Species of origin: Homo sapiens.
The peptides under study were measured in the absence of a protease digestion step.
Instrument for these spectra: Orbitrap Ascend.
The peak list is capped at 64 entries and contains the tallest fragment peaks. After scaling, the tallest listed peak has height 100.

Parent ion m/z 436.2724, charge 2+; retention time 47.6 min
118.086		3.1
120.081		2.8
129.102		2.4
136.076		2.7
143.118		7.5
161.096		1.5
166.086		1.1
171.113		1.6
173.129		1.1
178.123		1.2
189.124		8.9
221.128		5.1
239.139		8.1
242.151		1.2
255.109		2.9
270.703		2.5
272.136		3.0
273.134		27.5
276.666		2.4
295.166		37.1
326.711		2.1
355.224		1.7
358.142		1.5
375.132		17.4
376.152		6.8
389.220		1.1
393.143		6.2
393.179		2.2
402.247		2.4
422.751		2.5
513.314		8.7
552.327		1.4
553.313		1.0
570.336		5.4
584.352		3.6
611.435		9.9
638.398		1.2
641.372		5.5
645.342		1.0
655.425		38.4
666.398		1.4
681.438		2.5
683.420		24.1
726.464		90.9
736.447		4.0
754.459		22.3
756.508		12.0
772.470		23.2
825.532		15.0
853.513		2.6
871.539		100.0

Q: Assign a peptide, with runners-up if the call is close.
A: DRLKGLAV (confident)

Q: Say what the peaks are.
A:
  118.086 y1
  171.113 y2-H2O
  189.124 y2
  255.109 b2-NH3
  272.136 b2
  276.666 b5-H2O(2+)
  513.314 b4
  552.327 b5-H2O
  553.313 b5-NH3
  570.336 b5
  655.425 a6
  666.398 b6-NH3
  683.420 b6
  726.464 a7
  736.447 b7-H2O
  754.459 b7
  756.508 y7
  871.539 parent

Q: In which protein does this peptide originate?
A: Putative tyrosine carboxypeptidase MATCAP2 (MATCAP2, Q8NCT3), residues 475 to 482.

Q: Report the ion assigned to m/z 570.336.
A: Identity of m/z 570.336: b5 - the first 5 residues (DRLKG), charge 1+.

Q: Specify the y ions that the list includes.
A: y1, y2 and y7.

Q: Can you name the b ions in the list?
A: b2, b4, b5, b6 and b7.